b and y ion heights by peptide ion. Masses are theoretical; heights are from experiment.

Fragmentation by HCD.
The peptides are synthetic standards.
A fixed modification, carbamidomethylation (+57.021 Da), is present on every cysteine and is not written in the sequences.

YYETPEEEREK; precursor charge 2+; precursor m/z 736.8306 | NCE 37
147.113 2 y1
327.134 39 b2
432.257 12 y3
456.177 10 b3
458.722 20 y7^2
509.246 4 y8^2
557.224 2 b4
561.299 20 y4
599.257 2 b9^2
655.299 2 y10^2
690.342 17 y5
819.384 13 y6
916.437 100 y7
1017.485 28 y8
1146.527 35 y9
1309.591 6 y10

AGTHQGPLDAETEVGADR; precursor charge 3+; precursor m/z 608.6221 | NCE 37
129.066 5 b2
175.119 49 y1
230.114 3 b3
259.140 2 y5^2
290.146 7 y2
325.156 4 b7^2
361.183 10 y3
367.172 12 b4
381.698 3 b8^2
418.204 100 y4
439.212 17 b9^2
474.730 5 b10^2
495.231 25 b5
517.273 87 y5
552.253 24 b6
646.315 43 y6
649.305 6 b7
729.347 3 y14^2
747.363 66 y7
762.389 15 b8
876.406 18 y8
877.416 42 b9
947.443 8 y9
948.453 23 b10
1062.470 4 y10
1077.496 9 b11
1307.586 2 b13

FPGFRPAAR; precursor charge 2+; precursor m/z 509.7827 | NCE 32
175.119 97 y1
245.128 16 b2
285.677 3 y5^2
302.150 14 b3
359.211 5 y6^2
387.722 19 y7^2
414.246 76 y4
422.727 5 b8^2
436.248 100 y8^2
449.218 3 b4
605.319 22 b5
773.409 5 b7
774.437 11 y7
844.446 49 b8
871.490 3 y8